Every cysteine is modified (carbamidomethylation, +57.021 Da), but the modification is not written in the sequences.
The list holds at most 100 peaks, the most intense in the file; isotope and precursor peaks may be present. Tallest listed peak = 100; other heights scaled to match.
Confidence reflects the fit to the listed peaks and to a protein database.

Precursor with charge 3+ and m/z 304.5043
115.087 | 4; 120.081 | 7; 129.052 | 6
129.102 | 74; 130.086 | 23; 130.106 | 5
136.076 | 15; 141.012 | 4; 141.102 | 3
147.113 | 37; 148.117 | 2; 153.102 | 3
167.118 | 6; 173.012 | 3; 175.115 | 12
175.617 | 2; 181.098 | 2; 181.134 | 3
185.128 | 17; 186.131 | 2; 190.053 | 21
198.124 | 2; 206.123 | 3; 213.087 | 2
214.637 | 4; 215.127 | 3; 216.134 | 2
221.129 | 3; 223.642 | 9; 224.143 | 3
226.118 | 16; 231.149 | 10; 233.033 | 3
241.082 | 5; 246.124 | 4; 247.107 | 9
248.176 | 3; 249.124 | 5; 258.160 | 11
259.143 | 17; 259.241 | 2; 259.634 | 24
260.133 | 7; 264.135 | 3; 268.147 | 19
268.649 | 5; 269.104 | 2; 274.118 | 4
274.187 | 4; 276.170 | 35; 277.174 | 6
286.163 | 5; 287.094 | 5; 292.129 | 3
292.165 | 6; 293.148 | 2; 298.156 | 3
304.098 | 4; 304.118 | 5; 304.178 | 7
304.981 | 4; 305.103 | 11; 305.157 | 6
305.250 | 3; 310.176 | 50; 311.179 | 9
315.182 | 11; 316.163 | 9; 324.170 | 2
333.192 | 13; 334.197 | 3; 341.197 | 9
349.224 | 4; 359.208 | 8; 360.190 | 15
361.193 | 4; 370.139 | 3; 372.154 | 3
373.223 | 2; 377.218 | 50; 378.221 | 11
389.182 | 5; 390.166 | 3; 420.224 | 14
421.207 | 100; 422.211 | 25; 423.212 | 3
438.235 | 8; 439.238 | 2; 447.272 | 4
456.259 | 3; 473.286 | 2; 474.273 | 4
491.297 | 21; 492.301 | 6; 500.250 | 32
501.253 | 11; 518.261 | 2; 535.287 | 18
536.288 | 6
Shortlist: {"KFTPQYK": "99%"}
Molecular formula: C44H66N10O11; Monoisotopic mass: 910.4913 Da; Mass error: -0.2 ppm; Bond coverage: 5 of 6; Taxon: Homo sapiens; Neutral mass: 910.491 Da
Annotated peaks: imm. F = 120.081 | y(1)-H2O = 129.102 | y(1)-NH3 = 130.086 | y(1)-H2O isotope = 130.106 | imm. Y = 136.076 | y(1) = 147.113 | y(1) isotope = 148.117 | int. PQ-CO = 198.124 | int. FT-CO = 221.129 | int. PQ = 226.118 | a(2) = 248.176 | int. FT = 249.124 | b(2)-H2O = 258.160 | b(2)-NH3 = 259.143 | y(4)-NH3²⁺ = 259.634 | y(4)-NH3²⁺ isotope = 260.133 | int. QY-CO = 264.135 | y(4)²⁺ = 268.147 | y(4)²⁺ isotope = 268.649 | b(2) = 276.170 | b(2) isotope = 277.174 | int. QY = 292.129 | y(2)-H2O = 292.165 | y(2)-NH3 = 293.148 | y(2) = 310.176 | y(2) isotope = 311.179 | a(3) = 349.224 | b(3)-H2O = 359.208 | b(3)-NH3 = 360.190 | b(3)-NH3 isotope = 361.193 | b(3) = 377.218 | b(3) isotope = 378.221 | int. PQY = 389.182 | y(3)-H2O = 420.224 | y(3)-NH3 = 421.207 | y(3)-NH3 isotope = 422.211 | y(3)-NH3 2nd isotope = 423.212 | y(3) = 438.235 | y(3) isotope = 439.238 | b(4)-H2O = 456.259 | b(4) = 474.273 | y(4)-NH3 = 518.261 | y(4) = 535.287 | y(4) isotope = 536.288

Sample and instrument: The sample was sourced from Homo sapiens. The protease used was trypsin. Fragmentation | HCD.